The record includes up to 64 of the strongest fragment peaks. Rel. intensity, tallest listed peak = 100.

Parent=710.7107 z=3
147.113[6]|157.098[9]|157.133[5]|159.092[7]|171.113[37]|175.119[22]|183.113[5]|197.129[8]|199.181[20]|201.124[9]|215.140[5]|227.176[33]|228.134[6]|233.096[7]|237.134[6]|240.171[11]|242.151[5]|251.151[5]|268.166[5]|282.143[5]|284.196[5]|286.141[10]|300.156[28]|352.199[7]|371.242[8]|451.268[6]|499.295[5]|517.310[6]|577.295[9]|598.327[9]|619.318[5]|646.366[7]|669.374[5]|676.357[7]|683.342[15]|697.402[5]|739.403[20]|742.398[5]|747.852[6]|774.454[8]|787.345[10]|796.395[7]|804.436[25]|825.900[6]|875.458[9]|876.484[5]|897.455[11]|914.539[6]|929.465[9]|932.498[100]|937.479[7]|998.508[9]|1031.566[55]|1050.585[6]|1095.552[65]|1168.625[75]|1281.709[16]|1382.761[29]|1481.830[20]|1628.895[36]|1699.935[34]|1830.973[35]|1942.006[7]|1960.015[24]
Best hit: GIEMAFVTLHVGAGTFQPVR
Match probability: 99%
Elemental formula: C97H152N26O26S
Precursor error: +0.5 ppm
Intensity explained: 64%
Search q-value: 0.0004
Taxon: Enterobacter cloacae
Precursor neutral mass: 2129.110 Da
Peaks accounted for:
* 932.498 = y9
* 1168.625 = y11
* 1031.566 = y10
* 171.113 = b2
* 1628.895 = y15
* 1830.973 = y17
* 1699.935 = y16
* 1382.761 = y13
* 300.156 = b3
* 804.436 = y7
* 1960.015 = y18
* 175.119 = y1
* 1481.830 = y14
* 1281.709 = y12
* 157.098 = internal-VG
* 201.124 = internal-VT
* 371.242 = y3
* 197.129 = internal-PV
* 352.199 = internal-TLH
* 1942.006 = y18-18
* 646.366 = y5
* 237.134 = internal-HV
* 228.134 = internal-VGA
* 451.268 = internal-VTLH
* 215.140 = internal-TL
* 499.295 = y4
* 282.143 = b3-18
* 183.113 = internal-VT-18
* 251.151 = internal-LH

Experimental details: Sample species: Enterobacter cloacae. The sample: strain: ATCC 23355; material: cell lysate; extract: streptavidin enrichment of click-labelled proteins. Digestion protease: trypsin. The measurements were made on Q Exactive Plus. Processing: isotope clusters collapsed and converted to charge 1; other peaks left as measured.